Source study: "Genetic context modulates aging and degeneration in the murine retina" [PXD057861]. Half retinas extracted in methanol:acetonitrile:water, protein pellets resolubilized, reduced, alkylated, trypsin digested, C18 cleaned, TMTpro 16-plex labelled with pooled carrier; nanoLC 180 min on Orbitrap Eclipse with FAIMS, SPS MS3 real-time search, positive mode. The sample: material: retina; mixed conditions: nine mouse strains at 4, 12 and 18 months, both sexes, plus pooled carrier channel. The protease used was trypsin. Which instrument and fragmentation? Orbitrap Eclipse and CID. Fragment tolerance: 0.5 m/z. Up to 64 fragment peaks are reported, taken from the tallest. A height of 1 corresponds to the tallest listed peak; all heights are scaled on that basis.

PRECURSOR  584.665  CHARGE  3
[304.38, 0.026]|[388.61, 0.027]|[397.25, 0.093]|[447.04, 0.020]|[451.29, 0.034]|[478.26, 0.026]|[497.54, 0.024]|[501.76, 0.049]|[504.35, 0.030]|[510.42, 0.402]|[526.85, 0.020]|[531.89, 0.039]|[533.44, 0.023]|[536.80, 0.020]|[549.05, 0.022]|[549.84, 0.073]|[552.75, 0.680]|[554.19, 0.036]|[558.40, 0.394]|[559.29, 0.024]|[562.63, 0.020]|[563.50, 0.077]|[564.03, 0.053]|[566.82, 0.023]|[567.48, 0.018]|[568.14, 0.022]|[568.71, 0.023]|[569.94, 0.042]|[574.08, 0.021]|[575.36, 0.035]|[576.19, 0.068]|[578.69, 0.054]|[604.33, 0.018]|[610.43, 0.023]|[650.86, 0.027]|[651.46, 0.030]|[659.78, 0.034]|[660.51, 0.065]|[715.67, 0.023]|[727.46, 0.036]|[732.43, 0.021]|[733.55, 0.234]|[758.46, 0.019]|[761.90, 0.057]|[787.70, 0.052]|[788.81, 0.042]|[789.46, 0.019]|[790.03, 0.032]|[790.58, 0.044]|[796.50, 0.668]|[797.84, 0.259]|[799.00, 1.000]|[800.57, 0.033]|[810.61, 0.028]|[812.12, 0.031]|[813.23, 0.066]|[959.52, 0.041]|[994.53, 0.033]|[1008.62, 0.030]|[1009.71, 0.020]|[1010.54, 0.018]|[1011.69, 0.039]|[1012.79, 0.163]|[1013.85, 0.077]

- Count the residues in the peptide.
  Residue count: 10.

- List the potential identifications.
  [TMTpro]-EVAEPEGERK[TMTpro]
Confidence: 0.99

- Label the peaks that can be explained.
  y(1): 451.29
y(4)^2: 397.25
y(6)^2: 510.42
y(8)^2: 610.43
b(2): 533.44
b(3): 604.33
b(4): 733.55
b(6): 959.52

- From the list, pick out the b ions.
  b2, b3, b4 and b6.

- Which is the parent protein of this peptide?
  SWI/SNF complex subunit SMARCC2 (Smarcc2, Q6PDG5), residues 837 to 846.